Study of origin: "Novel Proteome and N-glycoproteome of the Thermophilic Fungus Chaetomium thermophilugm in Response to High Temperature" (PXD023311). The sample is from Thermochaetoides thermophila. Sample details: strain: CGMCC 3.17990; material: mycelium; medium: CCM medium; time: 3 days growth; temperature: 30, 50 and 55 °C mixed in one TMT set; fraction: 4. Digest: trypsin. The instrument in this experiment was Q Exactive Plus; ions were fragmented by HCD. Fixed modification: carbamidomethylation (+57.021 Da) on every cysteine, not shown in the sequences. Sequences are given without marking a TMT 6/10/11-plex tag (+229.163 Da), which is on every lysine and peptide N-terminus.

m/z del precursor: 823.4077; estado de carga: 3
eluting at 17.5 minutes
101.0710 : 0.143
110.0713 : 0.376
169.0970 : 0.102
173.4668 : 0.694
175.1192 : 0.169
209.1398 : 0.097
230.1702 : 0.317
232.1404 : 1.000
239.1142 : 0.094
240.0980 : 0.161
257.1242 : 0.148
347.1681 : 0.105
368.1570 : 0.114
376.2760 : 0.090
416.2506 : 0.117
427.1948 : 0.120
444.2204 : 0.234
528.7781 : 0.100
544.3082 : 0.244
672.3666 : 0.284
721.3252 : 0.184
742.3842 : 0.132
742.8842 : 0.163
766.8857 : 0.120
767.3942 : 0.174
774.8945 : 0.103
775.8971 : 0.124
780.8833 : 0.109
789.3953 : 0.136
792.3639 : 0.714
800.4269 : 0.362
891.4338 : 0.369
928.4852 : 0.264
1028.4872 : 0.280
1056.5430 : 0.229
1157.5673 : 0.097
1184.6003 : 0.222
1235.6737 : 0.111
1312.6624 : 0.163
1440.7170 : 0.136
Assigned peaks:
ion	m/z
Q immonium	101.0710
H immonium	110.0713
y1	175.1192
tag ion	230.1702
y2	232.1404
internal QQ	257.1242
y3	347.1681
b1	416.2506
y4-NH3	427.1948
y4	444.2204
b2	544.3082
b3	672.3666
y7	721.3252
b10-NH3^2	780.8833
b10^2	789.3953
y8	792.3639
b4	800.4269
y9	891.4338
b5	928.4852
y10	1028.4872
b6	1056.5430
b7	1184.6003
b8	1312.6624
b9	1440.7170
Proposed sequence: WQQQQQQQQHVAGGYPN(+0.98)GR (confidence 99%)
Calculated mass: 2467.1944 Da | Backbone bonds with an ion: 16 of 18 | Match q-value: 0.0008 | Taxon: Chaetomium thermophilum